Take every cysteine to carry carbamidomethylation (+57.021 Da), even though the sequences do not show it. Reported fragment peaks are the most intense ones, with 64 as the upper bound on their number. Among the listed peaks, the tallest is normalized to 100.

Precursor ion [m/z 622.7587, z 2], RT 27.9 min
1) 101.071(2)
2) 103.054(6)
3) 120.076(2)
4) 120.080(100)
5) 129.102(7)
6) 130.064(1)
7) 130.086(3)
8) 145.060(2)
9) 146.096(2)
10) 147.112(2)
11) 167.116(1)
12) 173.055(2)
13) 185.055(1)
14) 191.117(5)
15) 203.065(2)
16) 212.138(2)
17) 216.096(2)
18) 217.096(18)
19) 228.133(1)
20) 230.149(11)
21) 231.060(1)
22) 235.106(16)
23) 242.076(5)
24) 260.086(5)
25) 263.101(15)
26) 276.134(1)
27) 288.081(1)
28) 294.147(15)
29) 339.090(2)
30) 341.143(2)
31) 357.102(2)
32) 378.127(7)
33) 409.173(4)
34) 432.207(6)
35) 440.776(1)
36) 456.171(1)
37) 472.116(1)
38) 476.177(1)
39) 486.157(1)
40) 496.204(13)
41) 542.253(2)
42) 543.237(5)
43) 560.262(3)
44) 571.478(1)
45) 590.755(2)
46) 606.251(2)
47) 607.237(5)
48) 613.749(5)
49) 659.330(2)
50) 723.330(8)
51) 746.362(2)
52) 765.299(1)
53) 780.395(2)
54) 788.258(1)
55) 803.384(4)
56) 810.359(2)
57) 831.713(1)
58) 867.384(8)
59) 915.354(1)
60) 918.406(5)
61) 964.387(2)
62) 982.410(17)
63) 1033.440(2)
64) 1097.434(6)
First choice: FDDGSVQSDM(ox)K
Match probability: 99%
Elemental formula: C50H77N13O22S
Matched intensity: 82%
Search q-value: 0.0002
Observed mass: 1243.503 Da
Residues whose order the peaks leave open: V6-Q7
Ions assigned:
y1: 147.112
y2: 294.147
y3: 409.173
y4: 496.204
y6: 723.330
y7: 810.359
y8: 867.384
y9: 982.410
y10: 1097.434
b2: 263.101
b3: 378.127
y1-H2O: 129.102
y1-NH3: 130.086
y2-CH4SO: 230.149
y2-H2O: 276.134
y4-CH4SO: 432.207
y5-CH4SO: 560.262
y5-H2O: 606.251
y5-NH3: 607.237
y6-CH4SO: 659.330
y7-CH4SO: 746.362
y8-CH4SO: 803.384
y9-CH4SO: 918.406
y10-CH4SO: 1033.440
a2: 235.106
precursor-CH4SO^2: 590.755
precursor-H2O^2: 613.749
internal GS: 145.060
internal DG: 173.055
internal SD-H2O: 185.055
internal SD: 203.065
internal QS: 216.096
internal VQ: 228.133
internal DD: 231.060
internal DGS-H2O: 242.076
internal DGS: 260.086
internal DDG: 288.081
imm. Q: 101.071
imm. F: 120.080

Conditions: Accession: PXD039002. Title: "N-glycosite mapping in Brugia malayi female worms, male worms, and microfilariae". The specimen is from Brugia malayi. Recorded for this sample: material: whole worms; time: adult female; treatment: PNGase F deglycosylation in 18O water; extract: total tryptic peptides (no enrichment). Proteins were digested with trypsin. How were the spectra acquired? On Q Exactive, using HCD.